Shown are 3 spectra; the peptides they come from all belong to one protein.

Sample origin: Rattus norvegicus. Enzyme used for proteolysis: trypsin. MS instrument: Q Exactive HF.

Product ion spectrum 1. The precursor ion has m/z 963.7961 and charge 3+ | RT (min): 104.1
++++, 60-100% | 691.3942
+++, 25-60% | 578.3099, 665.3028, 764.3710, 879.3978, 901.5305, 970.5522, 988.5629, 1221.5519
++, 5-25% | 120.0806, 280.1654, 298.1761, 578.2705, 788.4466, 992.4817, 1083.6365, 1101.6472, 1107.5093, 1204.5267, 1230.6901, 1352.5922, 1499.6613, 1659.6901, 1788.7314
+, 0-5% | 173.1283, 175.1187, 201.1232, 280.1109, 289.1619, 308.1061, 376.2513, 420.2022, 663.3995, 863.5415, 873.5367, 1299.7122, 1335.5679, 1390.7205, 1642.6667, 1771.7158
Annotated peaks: {"175.1187": "y1+ +R", "289.1619": "y2+ +N", "420.2022": "y3+ +M", "578.2705": "y5+ +GT", "665.3028": "y6+ +S", "764.3710": "y7+ +V", "879.3978": "y8+ +D", "992.4817": "y9+ +I", "1107.5093": "y10+ +D", "1221.5519": "y11+ +N", "1352.5922": "y12+ +M", "1499.6613": "y13+ +F", "1659.6901": "y14+ +C(cam)", "1788.7314": "y15+ +E", "376.2513": "b1+ +(tmtpro)-A", "578.3099": "b3+ +SD", "691.3942": "b4+ +L", "788.4466": "b5+ +P", "901.5305": "b6+ +L", "988.5629": "b7+ +S", "1101.6472": "b8+ +I", "1230.6901": "b9+ +E", "1390.7205": "b10+ +C(cam)", "1204.5267": "y11-NH3+", "1335.5679": "y12-NH3+", "1642.6667": "y14-NH3+", "1771.7158": "y15-NH3+", "970.5522": "b7-H2O+", "1083.6365": "b8-H2O+", "663.3995": "a4+", "873.5367": "a6+", "173.1283": "internal LS-CO", "201.1232": "internal LS", "280.1109": "internal C(cam)F-CO", "280.1654": "internal PLS-H2O", "298.1761": "internal PLS", "308.1061": "internal C(cam)F", "120.0806": "F immonium"}
Hits:
1. (tmtpro)-ASDLPLSIEC(cam)FMNDIDVSGTMNR - confident

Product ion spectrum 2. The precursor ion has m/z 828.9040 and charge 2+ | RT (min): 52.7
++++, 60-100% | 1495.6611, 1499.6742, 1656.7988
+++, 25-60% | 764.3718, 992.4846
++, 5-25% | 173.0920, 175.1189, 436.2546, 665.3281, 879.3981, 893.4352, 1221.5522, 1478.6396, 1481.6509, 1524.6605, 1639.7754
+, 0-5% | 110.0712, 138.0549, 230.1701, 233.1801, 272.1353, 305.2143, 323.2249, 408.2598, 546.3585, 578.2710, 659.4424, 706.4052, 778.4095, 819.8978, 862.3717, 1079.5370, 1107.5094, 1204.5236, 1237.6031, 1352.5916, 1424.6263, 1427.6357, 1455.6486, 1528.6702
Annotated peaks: {"175.1189": "y1+ +R", "578.2710": "y5+", "764.3718": "y7+ +VS", "879.3981": "y8+ +D", "1107.5094": "y10+ +DI", "1221.5522": "y11+ +N", "436.2546": "b1+ +(tmtpro)-M", "665.3281": "b3+ +ND", "778.4095": "b4+ +I", "893.4352": "b5+ +D", "1079.5370": "b7+ +VS", "1237.6031": "b9+ +GT", "272.1353": "y2-NH3+", "862.3717": "y8-NH3+", "1204.5236": "y11-NH3+", "408.2598": "a1+", "819.8978": "precursor-H2O++", "1656.7988": "precursor+", "305.2143": "cleaved tag"}
Hits:
1. (tmtpro)-MNDIDVSGTMNR - confident

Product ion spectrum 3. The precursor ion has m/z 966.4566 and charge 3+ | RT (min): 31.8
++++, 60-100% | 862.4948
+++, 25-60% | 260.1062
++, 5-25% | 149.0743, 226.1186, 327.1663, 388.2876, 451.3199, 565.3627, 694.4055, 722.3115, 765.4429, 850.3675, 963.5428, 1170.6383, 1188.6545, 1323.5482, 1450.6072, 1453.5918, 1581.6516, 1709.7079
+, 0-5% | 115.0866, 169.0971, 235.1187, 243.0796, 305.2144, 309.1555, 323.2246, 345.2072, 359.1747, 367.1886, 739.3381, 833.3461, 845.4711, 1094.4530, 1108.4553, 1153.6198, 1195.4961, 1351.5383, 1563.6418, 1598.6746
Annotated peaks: {"451.3199": "y1+ +K(tmtpro)", "565.3627": "y2+ +N", "694.4055": "y3+ +E", "765.4429": "y4+ +A", "862.4948": "y5+ +P", "963.5428": "y6+ +T", "1188.6545": "y8+ +PQ", "260.1062": "b2+ +MQ", "359.1747": "b3+ +V", "1094.4530": "b9+", "1195.4961": "b10+ +T", "1453.5918": "b12+ +EE", "1581.6516": "b13+ +Q", "1709.7079": "b14+ +Q", "845.4711": "y5-NH3+", "1170.6383": "y8-H2O+", "243.0796": "b2-NH3+", "1563.6418": "b13-H2O+", "169.0971": "internal PA", "226.1186": "internal QP", "235.1187": "internal PH", "309.1555": "internal PQT-H2O", "327.1663": "internal PQT", "722.3115": "internal PHTEEQ", "305.2144": "cleaved tag"}
Hits:
1. MQVDQEEPHTEEQQPQTPAENK(tmtpro) - confident

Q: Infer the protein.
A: Heat shock 70 kDa protein 4 (Hspa4, O88600).

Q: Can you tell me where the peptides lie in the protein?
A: ASDLPLSIECFMNDIDVSGTMNR (281-303), MNDIDVSGTMNR (292-303), MQVDQEEPHTEEQQPQTPAENK (522-543).

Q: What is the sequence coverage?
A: 5% coverage, from 45 of 840 residues.